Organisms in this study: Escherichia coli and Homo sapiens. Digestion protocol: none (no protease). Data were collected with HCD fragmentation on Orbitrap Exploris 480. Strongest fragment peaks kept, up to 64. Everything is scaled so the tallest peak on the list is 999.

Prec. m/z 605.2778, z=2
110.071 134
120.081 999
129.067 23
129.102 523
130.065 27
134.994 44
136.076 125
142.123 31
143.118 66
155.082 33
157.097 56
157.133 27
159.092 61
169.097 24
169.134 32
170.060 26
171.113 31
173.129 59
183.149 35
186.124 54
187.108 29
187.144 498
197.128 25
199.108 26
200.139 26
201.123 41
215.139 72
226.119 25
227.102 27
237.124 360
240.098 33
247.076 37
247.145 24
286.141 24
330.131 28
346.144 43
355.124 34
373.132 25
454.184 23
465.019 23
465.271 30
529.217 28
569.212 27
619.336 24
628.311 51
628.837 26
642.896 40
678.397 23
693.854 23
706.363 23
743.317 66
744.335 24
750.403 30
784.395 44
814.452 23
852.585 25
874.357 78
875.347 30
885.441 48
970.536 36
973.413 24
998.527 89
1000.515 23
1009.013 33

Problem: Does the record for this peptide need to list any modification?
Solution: No reportable modification.

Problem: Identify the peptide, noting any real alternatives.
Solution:
1. GVEQDVDMVFA - 99%

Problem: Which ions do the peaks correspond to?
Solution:
ion	m/z
F immonium	120.081
a_2	129.102
b_2	157.097
y_2	237.124
internal DM	247.076
internal VF	247.145
b_3	286.141
internal VDM	346.144
internal EQD-H2O	355.124
internal EQD	373.132
b_5	529.217
b_7	743.317
b_8	874.357
b_9	973.413

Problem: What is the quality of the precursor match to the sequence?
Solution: The mass error is +2.2 ppm, as the calculated m/z is 605.2764.

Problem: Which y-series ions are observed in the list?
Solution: y2.

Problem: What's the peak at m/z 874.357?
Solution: The identity of the m/z 874.357 peak is b_8: the first 8 residues (GVEQDVDM), charge 1+.

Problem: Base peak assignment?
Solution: The identity of the m/z 120.081 peak is F immonium: the immonium ion of phenylalanine.